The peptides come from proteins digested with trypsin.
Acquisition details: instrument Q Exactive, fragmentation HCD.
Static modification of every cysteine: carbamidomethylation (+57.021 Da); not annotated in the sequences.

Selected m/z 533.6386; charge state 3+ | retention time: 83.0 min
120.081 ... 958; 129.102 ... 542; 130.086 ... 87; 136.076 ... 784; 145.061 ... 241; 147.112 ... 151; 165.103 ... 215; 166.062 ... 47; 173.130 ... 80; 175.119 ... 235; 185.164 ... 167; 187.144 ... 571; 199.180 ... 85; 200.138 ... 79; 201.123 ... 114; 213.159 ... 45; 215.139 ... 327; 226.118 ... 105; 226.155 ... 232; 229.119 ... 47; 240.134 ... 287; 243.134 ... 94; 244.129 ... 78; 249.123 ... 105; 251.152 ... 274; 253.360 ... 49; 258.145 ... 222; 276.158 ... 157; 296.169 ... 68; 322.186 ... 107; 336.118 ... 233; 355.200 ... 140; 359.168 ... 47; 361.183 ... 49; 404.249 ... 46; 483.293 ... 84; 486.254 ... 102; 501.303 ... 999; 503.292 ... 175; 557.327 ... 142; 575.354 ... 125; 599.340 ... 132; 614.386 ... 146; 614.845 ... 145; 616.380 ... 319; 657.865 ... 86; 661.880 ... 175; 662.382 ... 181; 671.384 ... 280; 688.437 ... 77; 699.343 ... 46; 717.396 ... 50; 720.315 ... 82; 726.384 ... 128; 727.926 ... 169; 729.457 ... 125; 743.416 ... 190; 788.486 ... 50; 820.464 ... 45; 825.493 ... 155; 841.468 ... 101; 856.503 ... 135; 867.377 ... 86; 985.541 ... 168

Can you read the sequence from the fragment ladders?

The precursor's neutral mass is 1597.894 Da, given m/z 533.6386 and charge 3+.

Stepping through the y ions from the C-terminus, beginning from water plus a proton (19.018):
y1 147.112: +128.094 = K
y2 276.158: +129.046 = E
y3 404.249: +128.091 = K
y4 501.303: +97.054 = P
y5 614.386: +113.083 = L/I
y7 856.503: +242.117 = a gap (could be E + L/I, or N + Q, in either order)
y8 985.541: +129.038 = E
MH+ exceeds the last y ion by 613.36, corresponding to a stretch that the mass alone does not identify

b series, N-terminal end first, starting from the mass of a proton (1.007):
b ion 145.061: +144.054 = a gap (could be G + S, in either order)
b ion 258.145: +113.084 = L/I
b ion 486.254: +228.109 = a gap (could be D + L/I, or E + V, or M + P, in either order)

Joining the ladders at b 486.254 and y 985.541: 128.11 = K

So far the sequence reads (144.054 Da)L(228.109 Da)KE(242.117 Da)LPKEK, with masses in place of the unread parts. Mass does not tell L from I, so L stands for either.

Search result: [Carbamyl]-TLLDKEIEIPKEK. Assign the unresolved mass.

- [Carbamyl]-T: calculated 144.053, observed 144.054
- LD: calculated 228.111, observed 228.109
- IE: calculated 242.127, observed 242.117
The peptide's calculated mass is 1597.893 Da.

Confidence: probable
Annotated peaks: {"y1-H2O": 129.102, "y1-NH3": 130.086, "b1": 145.061, "y1": 147.112, "b2-H2O": 240.134, "y4 2+": 251.152, "b2": 258.145, "y2": 276.158, "internal PKE": 355.200, "y3": 404.249, "y4-H2O": 483.293, "b4": 486.254, "y4": 501.303, "y9 2+": 557.327, "y5": 614.386, "y10 2+": 614.845, "b11 2+": 662.382, "y11 2+": 671.384, "y12 2+": 727.926, "y7": 856.503, "y8": 985.541}